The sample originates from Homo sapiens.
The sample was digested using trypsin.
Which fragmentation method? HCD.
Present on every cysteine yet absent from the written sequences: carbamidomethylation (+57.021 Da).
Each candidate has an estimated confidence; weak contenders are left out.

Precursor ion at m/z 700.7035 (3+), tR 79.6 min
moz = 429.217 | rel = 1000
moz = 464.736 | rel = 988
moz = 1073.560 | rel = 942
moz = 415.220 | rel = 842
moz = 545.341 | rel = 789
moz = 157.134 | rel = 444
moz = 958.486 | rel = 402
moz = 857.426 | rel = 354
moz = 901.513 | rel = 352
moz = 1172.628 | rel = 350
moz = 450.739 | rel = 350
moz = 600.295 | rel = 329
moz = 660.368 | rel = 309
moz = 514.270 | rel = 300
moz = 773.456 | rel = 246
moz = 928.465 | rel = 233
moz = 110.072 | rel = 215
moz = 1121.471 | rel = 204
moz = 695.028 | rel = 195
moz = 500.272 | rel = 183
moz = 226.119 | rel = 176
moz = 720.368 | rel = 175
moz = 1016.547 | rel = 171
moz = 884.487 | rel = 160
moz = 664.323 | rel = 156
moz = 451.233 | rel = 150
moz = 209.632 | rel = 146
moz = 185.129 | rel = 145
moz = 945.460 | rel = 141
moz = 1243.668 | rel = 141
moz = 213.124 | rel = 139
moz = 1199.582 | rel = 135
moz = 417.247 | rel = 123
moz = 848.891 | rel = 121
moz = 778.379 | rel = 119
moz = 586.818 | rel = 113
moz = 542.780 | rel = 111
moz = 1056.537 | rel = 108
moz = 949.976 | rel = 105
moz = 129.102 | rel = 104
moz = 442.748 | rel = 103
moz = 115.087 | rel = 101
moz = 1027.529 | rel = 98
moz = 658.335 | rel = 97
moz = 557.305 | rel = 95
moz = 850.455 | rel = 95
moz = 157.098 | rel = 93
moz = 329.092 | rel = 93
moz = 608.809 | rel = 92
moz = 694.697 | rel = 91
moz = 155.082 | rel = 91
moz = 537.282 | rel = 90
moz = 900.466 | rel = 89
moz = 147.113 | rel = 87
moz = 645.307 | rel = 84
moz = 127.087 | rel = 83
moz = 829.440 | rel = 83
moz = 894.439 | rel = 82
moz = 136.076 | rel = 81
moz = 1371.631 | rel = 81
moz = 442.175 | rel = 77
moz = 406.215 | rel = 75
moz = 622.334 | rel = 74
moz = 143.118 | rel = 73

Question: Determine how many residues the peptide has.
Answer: Residues: 18.

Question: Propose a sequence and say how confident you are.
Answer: ALTDRYHAVGDQLDLREK
ID confidence: 0.99

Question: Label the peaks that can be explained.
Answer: y1 +K at 147.113, y4 +LRE at 545.341, y5 +D at 660.368, y6 +L at 773.456, y7 +Q at 901.513, y8 +D at 1016.547, y9 +G at 1073.560, y9²⁺ at 537.282, y10 +V at 1172.628, y10²⁺ at 586.818, y11 +A at 1243.668, y11²⁺ at 622.334, y14²⁺ +RYH at 850.455, y16²⁺ +TD at 958.486, b2 +AL at 185.129, b5 +TDR at 557.305, b6 +Y at 720.368, b7 +H at 857.426, b7²⁺ at 429.217, b8 +A at 928.465, b8²⁺ at 464.736, b9 +V at 1027.529, b9²⁺ at 514.270, b10²⁺ +G at 542.780, b11 +D at 1199.582, b11²⁺ at 600.295, b12²⁺ +Q at 664.323, b14²⁺ +LD at 778.379, y1-H2O at 129.102, y7-NH3 at 884.487, y7-NH3²⁺ at 442.748, y9-NH3 at 1056.537, y16-NH3²⁺ at 949.976, a2 at 157.134, a8 at 900.466, precursor-H2O³⁺ at 694.697, precursor-NH3³⁺ at 695.028, int VG at 157.098, H immonium at 110.072, Y immonium at 136.076

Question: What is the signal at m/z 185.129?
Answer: Peak m/z 185.129 -> b2: the first 2 residues (AL), charge 1+.

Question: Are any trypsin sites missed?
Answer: 2 in total, after R5 and R16.